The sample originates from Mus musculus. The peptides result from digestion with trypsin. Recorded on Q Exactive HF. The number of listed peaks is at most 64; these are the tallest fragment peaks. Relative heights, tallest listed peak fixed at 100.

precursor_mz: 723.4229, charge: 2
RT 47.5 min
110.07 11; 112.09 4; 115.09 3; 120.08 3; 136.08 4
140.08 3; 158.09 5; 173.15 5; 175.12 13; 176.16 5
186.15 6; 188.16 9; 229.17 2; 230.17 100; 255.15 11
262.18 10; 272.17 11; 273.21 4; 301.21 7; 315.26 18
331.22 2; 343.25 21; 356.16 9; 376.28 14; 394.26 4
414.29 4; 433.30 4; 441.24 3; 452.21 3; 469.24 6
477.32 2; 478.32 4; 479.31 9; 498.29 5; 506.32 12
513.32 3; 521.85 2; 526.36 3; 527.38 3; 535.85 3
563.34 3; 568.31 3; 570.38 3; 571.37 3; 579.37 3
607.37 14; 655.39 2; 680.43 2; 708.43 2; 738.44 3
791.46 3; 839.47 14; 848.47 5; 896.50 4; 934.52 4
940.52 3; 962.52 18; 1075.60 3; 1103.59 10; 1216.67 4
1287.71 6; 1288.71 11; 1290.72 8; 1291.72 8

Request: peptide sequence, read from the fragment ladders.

Taking the precursor at m/z 723.4229 with its charge of 2+, we get a neutral mass of 1444.831 Da.

y fragments, read from the C-terminus, starting with one water and one proton (19.018):
y1 175.12: +156.10 = R
y2 272.17: +97.05 = P
y? 655.39: +383.22 = an unassigned stretch
y? 839.47: +184.08 = a gap that could be P + S
y? 940.52: +101.05 = T
y? 1103.59: +163.07 = Y
Last y ion to MH+: 342.25 = L/I with the terminal +229.16

Reading from the N-terminal end, the b series starts at a proton (1.007):
b1 343.25: +342.24 = L/I with the terminal +229.16
b2 506.32: +163.07 = Y
b3 607.37: +101.05 = T
b5 791.46: +184.09 = a gap that could be P + S
b6 848.47: +57.01 = G
b7 962.52: +114.05 = N
b8 1075.60: +113.08 = L/I
From the last b ion to the whole peptide (MH+, less water): 352.23 = an unassigned stretch

From b 1075.60, y 272.17 and the neutral mass: 99.08 = V

Together the steps give (tmt)-LYT[gap 184.09]GNLVPR, with each open stretch written as its mass. L = Leu or Ile.

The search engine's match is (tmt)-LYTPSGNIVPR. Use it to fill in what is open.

184.09 = PS (calculated 184.085)
The whole peptide comes to 1444.824 Da, against 1444.831 measured.

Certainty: 99%
Assigned peaks: {"y1": 175.12, "y2": 272.17, "y6": 655.39, "y8": 839.47, "y9": 940.52, "y10": 1103.59, "b1": 343.25, "b2": 506.32, "b3": 607.37, "b5": 791.46, "b6": 848.47, "b7": 962.52, "b8": 1075.60, "y1-NH3": 158.09, "y2-NH3": 255.15, "a1": 315.26, "a2": 478.32, "a3": 579.37, "a7": 934.52, "int. PSGN": 356.16, "int. PSGNI": 469.24, "int. PSGNIV": 568.31, "imm(R-NH3)": 112.09, "imm(Y)": 136.08, "whole tag": 230.17}